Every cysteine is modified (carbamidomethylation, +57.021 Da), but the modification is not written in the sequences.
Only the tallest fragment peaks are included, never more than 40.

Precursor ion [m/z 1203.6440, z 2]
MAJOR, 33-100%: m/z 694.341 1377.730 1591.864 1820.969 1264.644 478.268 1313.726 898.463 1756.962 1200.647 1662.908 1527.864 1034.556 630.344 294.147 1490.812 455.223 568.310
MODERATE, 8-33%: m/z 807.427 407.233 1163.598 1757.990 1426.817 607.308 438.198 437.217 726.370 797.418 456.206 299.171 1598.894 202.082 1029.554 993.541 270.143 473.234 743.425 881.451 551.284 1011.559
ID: IANSSLGTATIITENLISEALM[Oxidation]K
Assignment confidence: 0.99
Chemical formula: C103H180N26O37S
Theoretical neutral mass: 2405.2723 Da
Error: +0.5 ppm
Cleavages seen: 16 of 22
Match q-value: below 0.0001
Species: Mus musculus
Residues whose order the peaks leave open: I1-N3, G7-T8, N15-L16, M22-K23
Annotation: 294.147 [y2+], 407.233 [y3+], 478.268 [y4+], 607.308 [y5+], 694.341 [y6+], 807.427 [y7+], 1034.556 [y9+], 1163.598 [y10+], 1264.644 [y11+], 1377.730 [y12+], 1490.812 [y13+], 1591.864 [y14+], 1662.908 [y15+], 1820.969 [y17+], 299.171 [b3+], 473.234 [b5+], 1029.554 [b11+], 630.344 [y6-CH4SO+], 743.425 [y7-CH4SO+], 1200.647 [y11-CH4SO+], 1313.726 [y12-CH4SO+], 1426.817 [y13-CH4SO+], 1527.864 [y14-CH4SO+], 1598.894 [y15-CH4SO+], 1756.962 [y17-CH4SO+], 455.223 [b5-H2O+], 456.206 [b5-NH3+], 568.310 [b6-H2O+], 726.370 [b8-H2O+], 797.418 [b9-H2O+], 898.463 [b10-H2O+], 202.082 [NS internal]

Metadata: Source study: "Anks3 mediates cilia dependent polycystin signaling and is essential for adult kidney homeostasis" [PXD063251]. The analysed material came from Mus musculus. Experimental condition: strain: Pkd1 flox/flox; Pax8rtTA; TetOCre; material: primary kidney cell culture; extract: anti-Anks3 immunoprecipitate, 75 kDa gel band. Digestion was done with trypsin. Acquisition instrument: Q Exactive Plus.